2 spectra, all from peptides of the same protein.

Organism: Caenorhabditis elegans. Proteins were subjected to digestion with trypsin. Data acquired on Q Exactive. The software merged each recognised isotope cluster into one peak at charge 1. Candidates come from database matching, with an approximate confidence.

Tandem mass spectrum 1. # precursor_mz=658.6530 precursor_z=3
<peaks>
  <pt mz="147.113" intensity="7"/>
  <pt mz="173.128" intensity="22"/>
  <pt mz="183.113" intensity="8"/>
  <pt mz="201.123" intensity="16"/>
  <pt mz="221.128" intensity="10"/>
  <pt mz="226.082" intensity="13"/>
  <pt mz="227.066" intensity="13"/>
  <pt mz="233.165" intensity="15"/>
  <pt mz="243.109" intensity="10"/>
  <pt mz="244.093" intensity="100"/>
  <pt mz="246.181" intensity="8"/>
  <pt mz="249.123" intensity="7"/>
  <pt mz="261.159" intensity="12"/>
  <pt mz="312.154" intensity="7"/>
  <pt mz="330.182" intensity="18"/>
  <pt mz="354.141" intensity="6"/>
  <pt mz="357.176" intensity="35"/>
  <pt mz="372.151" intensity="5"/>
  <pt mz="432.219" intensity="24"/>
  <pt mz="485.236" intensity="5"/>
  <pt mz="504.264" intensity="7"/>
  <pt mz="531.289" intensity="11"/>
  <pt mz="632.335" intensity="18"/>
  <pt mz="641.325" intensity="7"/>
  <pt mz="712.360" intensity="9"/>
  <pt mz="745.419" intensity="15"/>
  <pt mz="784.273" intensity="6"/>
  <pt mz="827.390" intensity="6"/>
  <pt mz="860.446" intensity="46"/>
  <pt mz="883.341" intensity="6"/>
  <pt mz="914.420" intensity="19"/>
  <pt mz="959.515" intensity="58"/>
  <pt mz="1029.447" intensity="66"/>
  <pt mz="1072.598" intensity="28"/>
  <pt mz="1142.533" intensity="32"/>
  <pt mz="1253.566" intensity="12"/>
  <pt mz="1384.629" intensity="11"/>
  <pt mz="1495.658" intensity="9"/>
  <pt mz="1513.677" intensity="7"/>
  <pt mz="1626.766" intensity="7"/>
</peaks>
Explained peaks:
1029.447  y9
357.176  int(LEN)
1142.533  y10
173.128  a2
914.420  y8
330.182  b3-H2O
201.123  b2
1253.566  y11-NH3
1384.629  y12
712.360  y6
1495.658  y13-H2O
246.181  y2
183.113  b2-H2O
1626.766  y14
1513.677  y13
147.113  y1
641.325  y5
504.264  y4
354.141  int(ENQ-H2O)
827.390  y7
372.151  int(ENQ)
485.236  int(LENQ)
Top candidate: VTFLENQLN(+0.98)SDAHEEVK
Reliability: 99%

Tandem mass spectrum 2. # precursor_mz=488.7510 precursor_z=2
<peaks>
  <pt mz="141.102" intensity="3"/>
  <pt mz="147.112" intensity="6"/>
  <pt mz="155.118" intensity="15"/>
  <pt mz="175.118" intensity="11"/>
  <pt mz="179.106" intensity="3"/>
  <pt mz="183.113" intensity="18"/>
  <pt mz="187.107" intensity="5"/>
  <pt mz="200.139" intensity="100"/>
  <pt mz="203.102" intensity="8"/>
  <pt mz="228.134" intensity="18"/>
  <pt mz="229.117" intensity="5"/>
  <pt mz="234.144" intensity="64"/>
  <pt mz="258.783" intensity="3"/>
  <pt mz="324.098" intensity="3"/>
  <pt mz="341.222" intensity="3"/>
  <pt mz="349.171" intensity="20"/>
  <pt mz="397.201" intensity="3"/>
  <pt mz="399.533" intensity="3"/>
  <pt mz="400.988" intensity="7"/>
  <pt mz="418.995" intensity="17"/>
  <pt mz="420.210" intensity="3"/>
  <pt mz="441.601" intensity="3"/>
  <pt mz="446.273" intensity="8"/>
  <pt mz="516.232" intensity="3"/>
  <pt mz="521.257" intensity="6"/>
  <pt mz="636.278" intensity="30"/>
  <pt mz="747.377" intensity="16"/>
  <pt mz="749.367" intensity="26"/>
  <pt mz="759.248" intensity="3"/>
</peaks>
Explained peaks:
200.139  a2
234.144  y2
636.278  y6
749.367  y7
349.171  y3
228.134  b2
147.112  y1
521.257  y5
229.117  int(LD)
341.222  b3
420.210  y4
Top candidate: NLLDTAN(+0.98)SK
Reliability: 99%

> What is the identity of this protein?
AMPK1_CBM domain-containing protein (CELE_F46H5.7, H2L049).

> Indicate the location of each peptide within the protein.
VTFLENQLNSDAHEEVK (281-297), NLLDTANSK (413-421).

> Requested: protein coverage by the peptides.
4% coverage, from 26 of 578 residues.